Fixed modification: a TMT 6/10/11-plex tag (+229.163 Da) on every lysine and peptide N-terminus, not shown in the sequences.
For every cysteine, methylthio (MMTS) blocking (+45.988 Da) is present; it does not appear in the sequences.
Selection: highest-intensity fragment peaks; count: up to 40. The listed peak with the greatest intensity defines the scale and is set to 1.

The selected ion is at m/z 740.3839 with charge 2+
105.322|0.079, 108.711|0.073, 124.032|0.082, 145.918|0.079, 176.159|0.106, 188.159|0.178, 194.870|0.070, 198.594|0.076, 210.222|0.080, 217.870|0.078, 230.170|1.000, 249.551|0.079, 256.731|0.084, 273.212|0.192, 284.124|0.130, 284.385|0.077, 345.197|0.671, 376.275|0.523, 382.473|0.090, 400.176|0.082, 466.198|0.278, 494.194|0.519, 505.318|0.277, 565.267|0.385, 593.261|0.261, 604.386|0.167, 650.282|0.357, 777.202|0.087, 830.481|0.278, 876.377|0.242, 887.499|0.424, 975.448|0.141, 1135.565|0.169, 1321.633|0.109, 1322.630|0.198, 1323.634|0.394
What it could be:
1) DCVGPEVEK: 99%
Modifications: only the fixed ones
Calculated monoisotopic mass: 1478.7515 Da
Error: +1.2 ppm
Neutral mass: 1478.753 Da
Peak identities:
105.322|0.079 n/a, 108.711|0.073 n/a, 124.032|0.082 n/a, 145.918|0.079 n/a, 176.159|0.106 n/a, 188.159|0.178 n/a, 194.870|0.070 n/a, 198.594|0.076 n/a, 210.222|0.080 n/a, 217.870|0.078 n/a, 230.170|1.000 whole tag, 249.551|0.079 n/a, 256.731|0.084 n/a, 273.212|0.192 n/a, 284.124|0.130 int. GPE, 284.385|0.077 n/a, 345.197|0.671 b(1), 376.275|0.523 y(1), 382.473|0.090 n/a, 400.176|0.082 n/a, 466.198|0.278 a(2), 494.194|0.519 b(2), 505.318|0.277 y(2), 565.267|0.385 a(3), 593.261|0.261 b(3), 604.386|0.167 y(3), 650.282|0.357 b(4), 777.202|0.087 n/a, 830.481|0.278 y(5), 876.377|0.242 b(6), 887.499|0.424 y(6), 975.448|0.141 b(7), 1135.565|0.169 y(8), 1321.633|0.109 n/a, 1322.630|0.198 n/a, 1323.634|0.394 n/a

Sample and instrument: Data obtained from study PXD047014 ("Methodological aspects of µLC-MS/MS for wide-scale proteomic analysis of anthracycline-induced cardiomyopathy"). Organism of origin: Oryctolagus cuniculus. Conditions of this sample: strain: New Zealand White; material: left ventricular myocardium; tmt channels: daunorubicin-treated and saline control, 3 animals each. Peptides were generated by digestion with trypsin. Tandem mass spectra were obtained on Q Exactive by means of HCD fragmentation.